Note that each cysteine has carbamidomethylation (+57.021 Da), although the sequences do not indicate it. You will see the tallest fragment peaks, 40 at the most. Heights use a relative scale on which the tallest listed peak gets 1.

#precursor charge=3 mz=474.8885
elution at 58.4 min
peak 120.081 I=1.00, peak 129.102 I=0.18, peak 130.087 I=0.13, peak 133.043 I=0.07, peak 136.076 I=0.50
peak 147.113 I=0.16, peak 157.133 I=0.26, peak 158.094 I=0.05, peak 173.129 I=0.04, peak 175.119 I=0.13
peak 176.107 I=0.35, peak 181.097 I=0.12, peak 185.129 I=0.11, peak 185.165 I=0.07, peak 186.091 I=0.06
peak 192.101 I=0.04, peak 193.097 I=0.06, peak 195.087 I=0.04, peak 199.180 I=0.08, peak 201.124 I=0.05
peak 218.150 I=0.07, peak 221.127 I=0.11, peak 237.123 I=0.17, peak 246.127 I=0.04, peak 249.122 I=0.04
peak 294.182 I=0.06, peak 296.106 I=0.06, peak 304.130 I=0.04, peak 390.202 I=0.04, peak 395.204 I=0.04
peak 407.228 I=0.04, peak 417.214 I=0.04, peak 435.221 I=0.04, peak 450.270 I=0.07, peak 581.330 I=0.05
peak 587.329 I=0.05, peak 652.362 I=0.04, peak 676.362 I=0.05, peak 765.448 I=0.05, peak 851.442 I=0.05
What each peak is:
- 120.081: F immonium
- 136.076: Y immonium
- 129.102: y1-H2O
- 147.113: y1
- 130.087: y1-NH3
- 221.127: a2
- 133.043: C(cam) immonium
- 450.270: y4
- 294.182: y2
- 587.329: y5
- 851.442: y7
- 195.087: int(HG)
- 417.214: y7-H2O 2+
- 249.122: b2
- 395.204: int(THGV)
Interpretation: FTYCYTHGVFK
Estimated confidence: 99%
Modifications: only the fixed ones
Elemental formula: C68H91N15O17S
Error: -0.1 ppm
Backbone bonds with an ion: 6 of 10
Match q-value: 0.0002
Source protein: Aldehyde ferredoxin oxidoreductase (PMI0069, B4EU06)
Residues: 387-397
Protein's organism: Proteus mirabilis
Neutral mass: 1421.644 Da
Order not shown by the fragments: F1-T2, Y3-C4, Y5-T6, G8-V9

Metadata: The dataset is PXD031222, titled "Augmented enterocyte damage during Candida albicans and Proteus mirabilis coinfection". The study covers Candida albicans and Proteus mirabilis HI4320. Experimental condition: strain: HI4320; medium: KBM cell culture medium; treatment: none (unconditioned medium); time: 5 h. Cleaved with trypsin. The instrument in this experiment was Q Exactive HF.